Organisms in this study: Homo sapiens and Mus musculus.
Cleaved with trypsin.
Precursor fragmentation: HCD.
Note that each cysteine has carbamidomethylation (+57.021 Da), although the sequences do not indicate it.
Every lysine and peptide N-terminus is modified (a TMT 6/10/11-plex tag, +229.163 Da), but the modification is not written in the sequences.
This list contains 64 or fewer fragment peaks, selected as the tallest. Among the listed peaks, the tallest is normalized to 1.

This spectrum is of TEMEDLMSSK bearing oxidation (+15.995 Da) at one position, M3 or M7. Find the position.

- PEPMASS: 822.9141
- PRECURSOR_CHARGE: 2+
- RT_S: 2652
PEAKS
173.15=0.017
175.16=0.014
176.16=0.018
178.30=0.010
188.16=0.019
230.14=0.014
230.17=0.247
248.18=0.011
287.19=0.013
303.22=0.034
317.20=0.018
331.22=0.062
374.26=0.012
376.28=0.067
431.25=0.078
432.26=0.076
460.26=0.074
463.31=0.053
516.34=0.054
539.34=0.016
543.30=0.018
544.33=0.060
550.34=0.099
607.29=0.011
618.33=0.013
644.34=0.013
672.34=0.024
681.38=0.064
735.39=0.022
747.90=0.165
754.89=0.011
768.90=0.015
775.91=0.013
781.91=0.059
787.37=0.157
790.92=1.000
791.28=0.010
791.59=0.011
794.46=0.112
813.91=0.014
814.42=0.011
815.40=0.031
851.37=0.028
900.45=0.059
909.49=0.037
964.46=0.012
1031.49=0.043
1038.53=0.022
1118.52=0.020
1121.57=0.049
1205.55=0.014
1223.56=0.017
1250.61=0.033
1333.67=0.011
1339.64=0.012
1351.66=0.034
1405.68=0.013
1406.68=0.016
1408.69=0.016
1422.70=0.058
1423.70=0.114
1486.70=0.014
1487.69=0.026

The modification lies on M3, hence TEM(+15.99)EDLMSSK. A fit to y4 at 681.38, y5 at 794.46 and y6 at 909.49 is obtained with M3 and not with M7.

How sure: 99%
Explained peaks: tag ion (230.17), a1 (303.22), b1 (331.22), y1 (376.28), b2 (460.26), y2 (463.31), b3-CH4SO (543.30), y3 (550.34), b4-CH4SO (672.34), y4 (681.38), b5-CH4SO (787.37), p-CH4SO++ (790.92), y5 (794.46), p-H2O++ (813.91), b5 (851.37), b6-CH4SO (900.45), y6 (909.49), b7-CH4SO (1031.49), y7 (1038.53), b8-CH4SO (1118.52), y8-CH4SO (1121.57), b9-CH4SO (1205.55), y9-CH4SO (1250.61)